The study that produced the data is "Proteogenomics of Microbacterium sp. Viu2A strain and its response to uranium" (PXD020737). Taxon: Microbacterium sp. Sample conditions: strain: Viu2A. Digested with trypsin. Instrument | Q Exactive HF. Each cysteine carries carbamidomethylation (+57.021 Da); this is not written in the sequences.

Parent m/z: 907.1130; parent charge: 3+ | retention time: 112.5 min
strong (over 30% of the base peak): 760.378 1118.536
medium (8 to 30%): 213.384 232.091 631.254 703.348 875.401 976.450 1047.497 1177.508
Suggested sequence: NMITGAAQM(+15.99)DGAILVVAATDGPMAQTR
P(correct): 45%
Other candidates: NM(+15.99)ITGAAQMDGAILVVAATDGPMAQTR 45%
Peak labels (best match): {"703.348": "y6", "760.378": "y7", "875.401": "y8", "976.450": "y9", "1047.497": "y10", "1118.536": "y11", "1177.508": "b12"}